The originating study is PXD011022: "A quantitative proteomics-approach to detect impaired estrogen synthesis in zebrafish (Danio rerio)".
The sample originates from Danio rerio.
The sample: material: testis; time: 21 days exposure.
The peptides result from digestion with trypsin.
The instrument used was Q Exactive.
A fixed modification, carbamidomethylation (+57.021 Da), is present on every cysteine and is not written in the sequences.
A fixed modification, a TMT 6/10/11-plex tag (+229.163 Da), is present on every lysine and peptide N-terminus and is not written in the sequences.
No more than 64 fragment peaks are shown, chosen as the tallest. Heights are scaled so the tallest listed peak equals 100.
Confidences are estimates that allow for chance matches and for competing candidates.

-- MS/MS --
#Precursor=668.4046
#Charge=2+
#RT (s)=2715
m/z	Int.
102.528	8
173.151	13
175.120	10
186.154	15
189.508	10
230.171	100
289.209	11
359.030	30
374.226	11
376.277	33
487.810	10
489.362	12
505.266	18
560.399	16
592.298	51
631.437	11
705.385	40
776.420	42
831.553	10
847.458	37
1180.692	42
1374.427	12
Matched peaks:
| m/z | ion |
|---|---|
| 230.171 | cleaved tag |
| 289.209 | a1 |
| 374.226 | b2 |
| 376.277 | y1 |
| 489.362 | y2 |
| 505.266 | b3 |
| 560.399 | y3 |
| 592.298 | b4 |
| 631.437 | y4 |
| 705.385 | b5 |
| 776.420 | b6 |
| 831.553 | y6 |
| 847.458 | b7 |
Leading candidate: SGMSLAALK [confident]
Modifications: only the fixed ones; Molecular formula: C53[13C]8H108N12[15N]2O16S; Error: -3.8 ppm; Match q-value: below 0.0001